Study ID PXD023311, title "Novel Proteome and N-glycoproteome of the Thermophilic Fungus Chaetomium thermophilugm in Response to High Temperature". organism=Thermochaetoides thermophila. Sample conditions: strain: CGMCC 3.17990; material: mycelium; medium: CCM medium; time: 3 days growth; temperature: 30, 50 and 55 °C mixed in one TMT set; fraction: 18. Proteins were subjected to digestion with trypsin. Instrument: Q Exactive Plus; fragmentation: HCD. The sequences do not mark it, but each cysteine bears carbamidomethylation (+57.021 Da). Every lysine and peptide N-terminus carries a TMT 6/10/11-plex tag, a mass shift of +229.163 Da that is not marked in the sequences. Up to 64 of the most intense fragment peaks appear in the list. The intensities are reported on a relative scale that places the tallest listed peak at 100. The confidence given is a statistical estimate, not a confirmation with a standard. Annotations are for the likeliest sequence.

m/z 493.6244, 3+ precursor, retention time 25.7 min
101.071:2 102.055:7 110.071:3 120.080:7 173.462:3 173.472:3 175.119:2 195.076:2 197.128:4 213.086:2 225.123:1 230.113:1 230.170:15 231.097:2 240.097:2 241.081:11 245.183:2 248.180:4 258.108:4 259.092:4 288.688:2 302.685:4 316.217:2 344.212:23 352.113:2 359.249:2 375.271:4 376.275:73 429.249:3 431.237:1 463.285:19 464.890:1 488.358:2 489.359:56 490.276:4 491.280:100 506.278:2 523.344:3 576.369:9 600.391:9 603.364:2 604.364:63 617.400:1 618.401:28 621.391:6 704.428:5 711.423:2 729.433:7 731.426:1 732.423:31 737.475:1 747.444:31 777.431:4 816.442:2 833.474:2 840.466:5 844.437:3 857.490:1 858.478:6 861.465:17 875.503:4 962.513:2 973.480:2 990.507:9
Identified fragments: 376.275 [y1+]; 489.359 [y2+]; 245.183 [y2++]; 618.401 [y3+]; 747.444 [y4+]; 875.503 [y5+]; 344.212 [b1+]; 491.280 [b2+]; 604.364 [b3+]; 732.423 [b4+]; 861.465 [b5+]; 990.507 [b6+]; 359.249 [y1-NH3+]; 600.391 [y3-H2O+]; 729.433 [y4-H2O+]; 857.490 [y5-H2O+]; 858.478 [y5-NH3+]; 429.249 [y5-H2O++]; 844.437 [b5-NH3+]; 973.480 [b6-NH3+]; 316.217 [a1+]; 463.285 [a2+]; 576.369 [a3+]; 704.428 [a4+]; 833.474 [a5+]; 962.513 [a6+]; 230.113 [internal QE-CO]; 231.097 [internal EE-CO]; 240.097 [internal QE-H2O]; 241.081 [internal EE-H2O]; 258.108 [internal QE]; 259.092 [internal EE]; 101.071 [imm. Q]; 102.055 [imm. E]; 120.080 [imm. F]; 230.170 [tag ion]
Sequence: NFLQEELK [0.99]
Chemical formula: C62[13C]8H113N13[15N]2O19 | Precursor mass error: -2.2 ppm | Explained intensity: 88% | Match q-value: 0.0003 | Organism: Chaetomium thermophilum | Residues the ladder does not order: none